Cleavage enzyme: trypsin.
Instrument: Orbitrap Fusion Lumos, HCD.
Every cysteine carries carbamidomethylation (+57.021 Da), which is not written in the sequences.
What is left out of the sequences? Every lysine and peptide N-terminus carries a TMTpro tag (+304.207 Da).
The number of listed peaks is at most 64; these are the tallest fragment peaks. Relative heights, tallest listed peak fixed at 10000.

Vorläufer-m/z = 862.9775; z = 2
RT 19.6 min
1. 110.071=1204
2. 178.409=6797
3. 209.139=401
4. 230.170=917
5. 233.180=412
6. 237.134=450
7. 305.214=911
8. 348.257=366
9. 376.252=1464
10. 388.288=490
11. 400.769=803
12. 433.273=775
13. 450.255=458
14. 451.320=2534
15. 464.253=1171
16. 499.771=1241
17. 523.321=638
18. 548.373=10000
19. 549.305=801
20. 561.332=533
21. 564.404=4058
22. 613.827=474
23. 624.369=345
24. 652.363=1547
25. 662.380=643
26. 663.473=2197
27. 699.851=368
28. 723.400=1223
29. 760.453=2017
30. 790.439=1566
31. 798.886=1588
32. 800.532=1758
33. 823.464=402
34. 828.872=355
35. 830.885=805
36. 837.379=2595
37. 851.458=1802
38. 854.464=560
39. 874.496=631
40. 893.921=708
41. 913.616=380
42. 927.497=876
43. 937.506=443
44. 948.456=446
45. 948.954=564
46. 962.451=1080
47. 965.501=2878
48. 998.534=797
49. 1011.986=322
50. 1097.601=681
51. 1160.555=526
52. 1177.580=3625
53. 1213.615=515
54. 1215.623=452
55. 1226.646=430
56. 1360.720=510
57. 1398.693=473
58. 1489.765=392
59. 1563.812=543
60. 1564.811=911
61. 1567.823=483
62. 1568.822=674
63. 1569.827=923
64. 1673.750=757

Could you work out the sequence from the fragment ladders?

Neutral mass 1723.940 Da (precursor m/z 862.9775, 2+).

y ions, from the C-terminus, starting at water plus a proton (19.018):
y1 451.320: +432.302 = K(+304.21)
y2 548.373: +97.053 = P
y4 760.453: +212.080 = maybe D + P; order not shown
y5 874.496: +114.043 = N
MH+ - last y ion: 850.45 = an unresolved gap

b ladder as read from the N-terminus, with a proton (1.007) as the base:
b1 376.252: +375.245 = A with the terminal +304.21
b2 523.321: +147.069 = F
b3 652.363: +129.042 = E
b4 723.400: +71.037 = A
b5 851.458: +128.058 = Q
b6 965.501: +114.043 = N
b8 1177.580: +212.079 = maybe D + P; order not shown
Last b ion to whole peptide (MH+, less water): 529.36 = maybe K(+304.21) + P; order not shown

These steps get as far as AFEAQN(212.079 Da)PK, leaving the gaps open.

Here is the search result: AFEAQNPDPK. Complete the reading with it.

212.079 Da is PD, whose residues add up to 212.080.
Peptide mass: 1723.939 Da (calculated).

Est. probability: 99%
Labelled peaks:
  548.373 y2
  1177.580 b8
  965.501 b6
  451.320 y1
  760.453 y4
  851.458 b5
  652.363 b3
  376.252 b1
  723.400 b4
  305.214 intact tag
  523.321 b2
  874.496 y5
  854.464 prec-NH3^2
  1160.555 b8-NH3
  937.506 a6
  823.464 a5
  348.257 a1
  624.369 a3